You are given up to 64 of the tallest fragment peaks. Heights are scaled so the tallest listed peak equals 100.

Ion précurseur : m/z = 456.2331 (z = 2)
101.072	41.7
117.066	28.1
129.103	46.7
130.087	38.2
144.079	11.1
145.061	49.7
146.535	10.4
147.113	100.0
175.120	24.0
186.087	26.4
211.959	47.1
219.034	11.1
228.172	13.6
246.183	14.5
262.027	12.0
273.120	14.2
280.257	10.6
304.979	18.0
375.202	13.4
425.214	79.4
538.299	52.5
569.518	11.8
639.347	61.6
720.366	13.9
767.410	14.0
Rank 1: SGQTLSYR
Match probability: 99%
Other possibilities: none close
Modifications: none
Monoisotopic mass: 910.4508 Da
Matched intensity: 53%
Cleavages seen: 5 of 7
Taxon: Bacillus subtilis
Neutral mass: 910.452 Da
Residues the ladder does not order: S1-G2, S6-Y7
Matched peaks: 175.12 is y1, 425.21 is y3, 538.30 is y4, 639.35 is y5, 767.41 is y6, 145.06 is b2, 273.12 is b3, 375.20 is y6-H2O++, 117.07 is a2, 186.09 is GQ internal, 101.07 is imm Q

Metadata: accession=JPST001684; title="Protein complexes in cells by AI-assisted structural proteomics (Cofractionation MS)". Organism of origin: Bacillus subtilis subsp. subtilis str. 168. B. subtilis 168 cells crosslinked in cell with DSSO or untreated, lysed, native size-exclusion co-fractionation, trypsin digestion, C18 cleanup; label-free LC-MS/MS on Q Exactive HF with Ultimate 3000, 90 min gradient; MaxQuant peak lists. Sample conditions: strain: 168. Digestion was done with trypsin.